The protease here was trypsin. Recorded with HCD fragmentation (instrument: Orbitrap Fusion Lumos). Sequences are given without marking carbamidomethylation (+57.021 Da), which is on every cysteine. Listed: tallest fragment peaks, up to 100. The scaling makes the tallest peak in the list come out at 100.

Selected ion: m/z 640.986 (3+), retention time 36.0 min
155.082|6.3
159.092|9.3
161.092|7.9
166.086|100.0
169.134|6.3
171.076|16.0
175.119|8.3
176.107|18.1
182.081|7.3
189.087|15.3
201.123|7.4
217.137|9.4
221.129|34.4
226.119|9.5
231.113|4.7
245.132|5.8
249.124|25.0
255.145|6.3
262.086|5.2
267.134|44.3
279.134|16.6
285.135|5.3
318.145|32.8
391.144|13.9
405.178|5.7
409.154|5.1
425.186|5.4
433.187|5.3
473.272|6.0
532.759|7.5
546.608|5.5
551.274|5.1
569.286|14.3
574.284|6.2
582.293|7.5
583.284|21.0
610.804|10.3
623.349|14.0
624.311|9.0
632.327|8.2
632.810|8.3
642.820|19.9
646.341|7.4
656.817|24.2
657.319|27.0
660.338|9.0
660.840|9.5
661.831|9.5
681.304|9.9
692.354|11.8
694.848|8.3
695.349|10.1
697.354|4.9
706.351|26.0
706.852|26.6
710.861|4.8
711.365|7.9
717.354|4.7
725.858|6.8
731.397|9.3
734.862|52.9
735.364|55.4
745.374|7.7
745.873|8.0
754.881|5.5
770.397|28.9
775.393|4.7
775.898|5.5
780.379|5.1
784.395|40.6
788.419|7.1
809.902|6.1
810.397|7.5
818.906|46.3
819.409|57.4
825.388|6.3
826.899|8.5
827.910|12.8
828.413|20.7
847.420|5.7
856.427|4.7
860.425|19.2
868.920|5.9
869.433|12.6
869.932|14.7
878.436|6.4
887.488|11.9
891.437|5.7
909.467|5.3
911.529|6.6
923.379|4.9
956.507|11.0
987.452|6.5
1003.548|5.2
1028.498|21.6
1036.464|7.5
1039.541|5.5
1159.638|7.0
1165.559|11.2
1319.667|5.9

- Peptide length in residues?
  It has 17 residues.

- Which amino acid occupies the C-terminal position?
  Phenylalanine, written F.

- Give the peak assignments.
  {"166.086": "y1 +F", "267.134": "y2 +T", "249.124": "b2 +FT", "409.154": "b3 +C", "681.304": "b6 +SGK", "891.437": "b8 +PI", "1028.498": "b9 +H", "1165.559": "b10 +H", "583.284": "b10++", "656.817": "b11++ +F", "706.351": "b12++ +V", "734.862": "b13++ +G", "784.395": "b14++ +V", "827.910": "b15++ +S", "878.436": "b16++ +T", "231.113": "b2-H2O", "391.144": "b3-H2O", "725.858": "b13-H2O++", "775.393": "b14-H2O++", "818.906": "b15-H2O++", "869.433": "b16-H2O++", "221.129": "a2", "161.092": "int(ST-CO)", "171.076": "int(ST-H2O)", "189.087": "int(ST)", "262.086": "int(TC)", "285.135": "int(HF)", "433.187": "int(CSGK)", "632.327": "int(PIHHF)", "731.397": "int(PIHHFV)", "657.319": "b11++ M+1", "706.852": "b12++ M+1", "735.364": "b13++ M+1", "775.898": "b14-H2O++ M+1", "819.409": "b15-H2O++ M+1", "828.413": "b15++ M+1", "869.932": "b16-H2O++ M+1"}

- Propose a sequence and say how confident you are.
  FTCSGKPIHHFVGVSTF
Confidence: 99%